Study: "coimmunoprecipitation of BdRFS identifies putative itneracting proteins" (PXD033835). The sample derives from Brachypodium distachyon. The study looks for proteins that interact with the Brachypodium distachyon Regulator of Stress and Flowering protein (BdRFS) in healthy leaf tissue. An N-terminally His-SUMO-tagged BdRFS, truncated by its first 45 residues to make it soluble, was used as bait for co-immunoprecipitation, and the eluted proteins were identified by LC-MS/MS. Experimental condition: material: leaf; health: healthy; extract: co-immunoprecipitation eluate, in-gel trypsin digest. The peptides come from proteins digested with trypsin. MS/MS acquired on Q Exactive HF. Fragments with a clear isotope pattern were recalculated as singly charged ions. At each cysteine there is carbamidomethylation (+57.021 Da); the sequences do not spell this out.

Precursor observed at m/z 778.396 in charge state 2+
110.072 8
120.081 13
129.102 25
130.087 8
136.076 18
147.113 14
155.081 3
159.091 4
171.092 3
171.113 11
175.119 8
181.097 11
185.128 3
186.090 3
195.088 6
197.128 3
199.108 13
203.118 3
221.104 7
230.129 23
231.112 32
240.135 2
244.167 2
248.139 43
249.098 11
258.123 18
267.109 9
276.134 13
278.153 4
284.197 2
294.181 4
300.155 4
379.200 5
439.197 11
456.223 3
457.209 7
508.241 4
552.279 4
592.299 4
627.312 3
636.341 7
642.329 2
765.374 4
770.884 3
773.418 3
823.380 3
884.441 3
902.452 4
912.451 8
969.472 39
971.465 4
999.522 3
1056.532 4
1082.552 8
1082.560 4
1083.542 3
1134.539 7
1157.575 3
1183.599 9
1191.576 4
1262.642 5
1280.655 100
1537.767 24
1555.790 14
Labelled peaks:
* 147.113 = y1+
* 278.153 = y2+
* 379.200 = y3+
* 508.241 = y4+
* 636.341 = y5+
* 765.374 = y6+
* 912.451 = y7+
* 969.472 = y8+
* 1082.552 = y9+
* 1183.599 = y10+
* 592.299 = y10++
* 1280.655 = y11+
* 276.134 = b2+
* 129.102 = y1-H2O+
* 130.087 = y1-NH3+
* 1262.642 = y11-H2O+
* 258.123 = b2-H2O+
* 456.223 = b4-H2O+
* 457.209 = b4-NH3+
* 627.312 = b6-NH3+
* 248.139 = a2+
* 171.113 = IG internal
* 181.097 = PT-H2O internal
* 199.108 = PT internal
* 120.081 = immonium F
Putative peptide: QFPTIGFEKETMK
Probability correct: 99%
Modifications: none
Molecular formula: C71H110N16O21S
Matched intensity: 59%
Bond coverage: 11 of 12
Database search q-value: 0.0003
Protein: Serine hydroxymethyltransferase (LOC100843106, I1GNI8)
Protein positions: 499-511
Organism: Brachypodium distachyon
Precursor neutral mass: 1554.777 Da